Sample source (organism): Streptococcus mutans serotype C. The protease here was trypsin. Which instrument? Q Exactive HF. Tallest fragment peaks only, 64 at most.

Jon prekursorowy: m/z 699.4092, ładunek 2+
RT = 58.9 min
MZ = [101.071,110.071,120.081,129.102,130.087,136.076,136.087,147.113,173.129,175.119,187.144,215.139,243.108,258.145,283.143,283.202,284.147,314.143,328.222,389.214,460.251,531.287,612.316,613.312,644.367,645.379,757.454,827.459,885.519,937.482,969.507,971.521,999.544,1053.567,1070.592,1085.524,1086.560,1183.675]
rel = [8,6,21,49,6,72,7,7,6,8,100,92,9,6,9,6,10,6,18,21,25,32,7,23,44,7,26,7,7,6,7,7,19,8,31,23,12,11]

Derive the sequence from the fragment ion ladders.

The precursor at m/z 699.4092, charge 2+, has a neutral mass of 1396.804 Da.

From the C-terminus, the y series, with water plus one proton (19.018) as its origin:
y1 147.113: +128.095 = K
y3 389.214: +242.101 = maybe N + Q; order not shown
y4 460.251: +71.037 = A
y5 531.287: +71.036 = A
y6 644.367: +113.080 = L/I
y7 757.454: +113.087 = L/I
y8 885.519: +128.065 = Q
y9 999.544: +114.025 = N
y10 1070.592: +71.048 = A
y11 1183.675: +113.083 = L/I
The whole peptide (MH+) lies 214.14 above the last y ion, matching maybe L/I + T; order not shown

Here is the b series, read from the N-terminus and starting from a proton (1.007):
b2 215.139: +214.132 = maybe L/I + T; order not shown
b3 328.222: +113.083 = L/I

Partial sequence: [gap 214.132]LANQLLAA[gap 242.101]K. L stands for leucine or isoleucine, which have the same mass.

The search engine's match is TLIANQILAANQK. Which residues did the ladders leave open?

214.132: TL, 214.132 by calculation
242.101: NQ, 242.102 by calculation
Peptide mass: 1396.804 Da (calculated).

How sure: 0.99
Assigned peaks:
101.071  Q immonium
129.102  y1-H2O
130.087  y1-NH3
147.113  y1
187.144  a2
215.139  b2
243.108  internal-NQ
258.145  y2-NH3
314.143  internal-ANQ
328.222  b3
389.214  y3
460.251  y4
531.287  y5
644.367  y6
757.454  y7
885.519  y8
999.544  y9
1053.567  y10-NH3
1070.592  y10
1183.675  y11